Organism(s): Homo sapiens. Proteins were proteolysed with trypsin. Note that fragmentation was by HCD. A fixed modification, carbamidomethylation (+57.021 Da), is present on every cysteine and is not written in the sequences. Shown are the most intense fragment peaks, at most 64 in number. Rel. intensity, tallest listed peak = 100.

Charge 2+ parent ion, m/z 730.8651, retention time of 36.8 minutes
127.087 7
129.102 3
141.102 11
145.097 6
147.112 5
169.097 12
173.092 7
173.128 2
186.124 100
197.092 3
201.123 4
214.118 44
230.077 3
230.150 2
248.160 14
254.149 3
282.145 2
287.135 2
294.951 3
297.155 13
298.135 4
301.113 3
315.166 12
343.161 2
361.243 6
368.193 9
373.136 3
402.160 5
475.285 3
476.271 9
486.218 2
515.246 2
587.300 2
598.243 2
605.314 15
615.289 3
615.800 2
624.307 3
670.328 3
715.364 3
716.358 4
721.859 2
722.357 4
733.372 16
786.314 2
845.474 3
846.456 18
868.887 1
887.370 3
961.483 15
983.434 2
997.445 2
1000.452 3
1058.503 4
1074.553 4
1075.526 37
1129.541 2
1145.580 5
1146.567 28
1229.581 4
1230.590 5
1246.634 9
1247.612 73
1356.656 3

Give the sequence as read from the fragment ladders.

The precursor ion at m/z 730.8651 carries charge 2+, so its neutral mass is 1459.716 Da.

Start at 19.018 (water plus a proton) and follow the y series from the C-terminus:
y1 147.112: +128.094 = K
y2 248.160: +101.048 = T
y3 361.243: +113.083 = L/I
y4 476.271: +115.028 = perhaps D
y5 605.314: +129.043 = E
y6 733.372: +128.058 = Q
y7 846.456: +113.084 = L/I
y8 961.483: +115.027 = D
y9 1075.526: +114.043 = N
y10 1146.567: +71.041 = A
y11 1247.612: +101.045 = T
The gap from the last y ion to the whole peptide (MH+) is 213.11, which corresponds to maybe G + R, or N + V; order not shown

b series | from N-terminus | start H+ (1.007):
b2 214.118: +213.111 = maybe G + R, or N + V; order not shown
b3 315.166: +101.048 = T

Result: [213.111]TANDLQE[115.028]LTK, incomplete where a mass is shown. Leu and Ile weigh the same, so both are written L.

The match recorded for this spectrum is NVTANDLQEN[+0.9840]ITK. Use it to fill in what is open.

NV accounts for the 213.111 gap (calc. 213.111).
N[+0.9840] accounts for the 115.028 gap (calc. 115.027).
The peptide's calculated mass is 1459.715 Da.

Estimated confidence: 0.99
Matched peaks: 147.112 y1 +K; 248.160 y2 +T; 361.243 y3 +I; 476.271 y4 +N[+0.9840]; 605.314 y5 +E; 733.372 y6 +Q; 846.456 y7 +L; 961.483 y8 +D; 1075.526 y9 +N; 1146.567 y10 +A; 1247.612 y11 +T; 624.307 y11^2; 214.118 b2 +NV; 315.166 b3 +T; 129.102 y1-H2O; 230.150 y2-H2O; 587.300 y5-H2O; 715.364 y6-H2O; 1058.503 y9-NH3; 1129.541 y10-NH3; 1230.590 y11-NH3; 615.800 y11-NH3^2; 197.092 b2-NH3; 297.155 b3-H2O; 368.193 b4-H2O; 598.243 b6-NH3; 186.124 a2; 721.859 precursor-H2O^2; 722.357 precursor-NH3^2; 145.097 internal TA-CO; 173.092 internal TA; 173.128 internal VT-CO; 201.123 internal VT; 230.077 internal ND; 287.135 internal TAN; 301.113 internal AND; 343.161 internal NDL; 373.136 internal QEN[+0.9840]; 402.160 internal TAND; 486.218 internal DLQE